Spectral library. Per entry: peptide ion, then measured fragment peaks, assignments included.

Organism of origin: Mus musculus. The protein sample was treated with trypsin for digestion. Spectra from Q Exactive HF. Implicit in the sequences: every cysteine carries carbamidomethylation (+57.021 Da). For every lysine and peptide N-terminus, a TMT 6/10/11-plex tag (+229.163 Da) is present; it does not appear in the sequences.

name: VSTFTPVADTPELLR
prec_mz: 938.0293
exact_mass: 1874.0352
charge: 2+
mzs: [110.072,120.081,158.093,169.134,175.119,176.160,188.160,197.129,199.108,227.103,230.170,301.244,329.239,340.187,376.276,383.193,401.288,416.271,489.324,499.309,517.319,610.358,627.383,636.393,646.377,664.388,684.405,710.345,721.403,728.432,737.442,747.425,765.436,961.557,1110.617,1147.622,1546.819,1547.816,1718.925,1720.930]
intensities: [61,113,72,74,363,52,63,59,64,157,999,332,325,120,114,92,152,194,80,74,231,60,122,117,60,232,285,61,63,562,78,69,272,54,157,83,58,74,63,56]
ann: [null,"imm(F)","y_1-NH3","internal-PV-CO","y_1",null,null,"internal-PV","internal-TP","internal-PE","cleaved tag","a_1","b_1","internal-PEL",null,"internal-PVAD","y_3","b_2","a_3","b_3-H2O","b_3","y_5-NH3","y_5","a_4","b_4-H2O","b_4",null,null,null,"y_6","a_5","b_5-H2O","b_5","b_7","y_10","b_9","y_14","y_14 isotope",null,null]
Confidence: 0.99

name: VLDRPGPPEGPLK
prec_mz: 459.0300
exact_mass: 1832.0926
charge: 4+
mzs: [120.081,143.118,155.082,183.149,195.113,230.171,253.166,293.710,301.244,329.239,357.230,375.274,376.276,420.270,433.765,434.267,442.323,474.280,482.793,489.361,523.345,541.311,557.351,581.844,586.414,595.841,601.351,606.338,610.355,615.347,620.362,624.352,637.389,638.359,643.436,696.426,850.499,1005.551,1008.561,1093.584]
intensities: [40,36,98,96,33,304,36,73,43,62,56,42,945,106,44,999,28,38,129,568,37,180,131,268,63,235,71,31,183,65,41,293,54,56,67,84,159,41,39,30]
ann: [null,null,"internal-PG",null,"internal-PP","cleaved tag",null,"y_3++","a_1","b_1","b_4++",null,"y_1",null,null,"b_6++","b_2","b_7-NH3++","b_7++","y_2",null,null,"b_3",null,"y_3","b_9++",null,null,null,"b_10-H2O++",null,"b_10++",null,null,"y_4","b_4-NH3","b_6-NH3",null,null,null]
Confidence: 0.90

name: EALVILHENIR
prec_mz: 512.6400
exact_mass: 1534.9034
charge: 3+
mzs: [102.056,110.072,120.081,158.093,166.062,175.119,200.140,223.156,230.171,239.114,244.093,249.098,251.151,267.109,271.177,288.204,331.218,334.678,359.213,363.142,376.276,380.194,381.152,385.220,402.249,430.251,466.242,494.236,515.340,531.290,542.335,543.335,614.409,641.404,642.404,651.322,668.349,755.488,781.433,894.518]
intensities: [25,540,43,42,34,196,38,24,98,42,55,35,89,112,44,34,38,144,200,75,34,34,56,54,173,580,30,62,168,269,40,999,80,27,607,46,299,139,166,55]
ann: ["imm(E)","imm(H)",null,"y_1-NH3",null,"y_1",null,"internal-LH-CO","cleaved tag","internal-HE-CO","internal-EN","internal-HE-H2O","internal-LH","internal-HE","y_2-NH3","y_2","a_1","y_5++","b_1","internal-HEN-H2O",null,"internal-LHE","internal-HEN","y_3-NH3","y_3","b_2",null,"internal-LHEN","a_3","y_4",null,"b_3","a_4",null,"b_4","y_5-NH3","y_5","b_5","y_6","y_7"]
Confidence: 0.90